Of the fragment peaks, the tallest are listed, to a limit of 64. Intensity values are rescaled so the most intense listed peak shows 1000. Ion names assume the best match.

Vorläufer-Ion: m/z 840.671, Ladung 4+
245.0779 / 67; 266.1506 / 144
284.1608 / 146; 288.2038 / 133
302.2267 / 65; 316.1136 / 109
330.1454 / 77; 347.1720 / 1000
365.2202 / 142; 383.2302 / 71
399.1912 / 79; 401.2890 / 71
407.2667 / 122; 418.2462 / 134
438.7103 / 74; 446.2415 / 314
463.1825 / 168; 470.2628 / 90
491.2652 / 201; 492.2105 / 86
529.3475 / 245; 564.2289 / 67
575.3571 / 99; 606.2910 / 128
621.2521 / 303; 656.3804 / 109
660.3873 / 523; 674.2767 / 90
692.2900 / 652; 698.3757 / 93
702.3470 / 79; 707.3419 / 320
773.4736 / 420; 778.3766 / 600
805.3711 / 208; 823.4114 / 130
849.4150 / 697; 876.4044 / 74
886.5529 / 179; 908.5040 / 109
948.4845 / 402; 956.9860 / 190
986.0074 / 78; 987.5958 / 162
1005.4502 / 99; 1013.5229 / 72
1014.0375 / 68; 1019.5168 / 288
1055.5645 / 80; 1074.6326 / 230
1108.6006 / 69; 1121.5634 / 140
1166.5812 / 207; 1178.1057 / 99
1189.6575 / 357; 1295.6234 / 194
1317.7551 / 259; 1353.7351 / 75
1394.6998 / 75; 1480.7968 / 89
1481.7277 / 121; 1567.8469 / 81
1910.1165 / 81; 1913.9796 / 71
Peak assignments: y2 +LR 288.2038; y3 +L 401.2890; y4 +Q 529.3475; y5 +M 660.3873; y6 +I 773.4736; y7 +L 886.5529; y8 +T 987.5958; y9 +S 1074.6326; y10 +D 1189.6575; y11 +K 1317.7551; y12 +Y 1480.7968; y13 +S 1567.8469; y16 2+ +SEE 956.9860; y17 2+ +L 1013.5229; y19 2+ +DT 1121.5634; y20 2+ +L 1178.1057; b4 492.2105; b5 +E 621.2521; b6 +A 692.2900; b7 +I 805.3711; b8 +A 876.4044; b9 +E 1005.4502; y16-NH3 2+ 948.4845; b6-H2O 674.2767; DE internal 245.0779; DEA internal 316.1136; AFDE internal 463.1825
Leading candidate: (+57.02)-TAFDEAIAELDTLSEESYKDSTLIMQLLR
Assignment confidence: possible, 50%
Alternatives: TAFD(+57.02)EAIAELDTLSEESYKDSTLIMQLLR [unlikely, 15%]; anything else [unlikely, 35%]
The peaks do not settle the modification site.
Precursor neutral mass: 3358.655 Da

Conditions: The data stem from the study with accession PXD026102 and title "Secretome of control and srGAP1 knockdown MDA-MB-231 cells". The sample was sourced from Homo sapiens. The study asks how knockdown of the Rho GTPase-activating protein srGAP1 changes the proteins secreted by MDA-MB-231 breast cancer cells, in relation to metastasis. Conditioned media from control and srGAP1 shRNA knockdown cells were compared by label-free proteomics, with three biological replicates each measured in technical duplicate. Experimental condition: strain: MDA-MB-231; material: conditioned medium (secretome); health: breast cancer; time: 48 h conditioning. Digestion was done with trypsin. These spectra were measured on Q Exactive HF.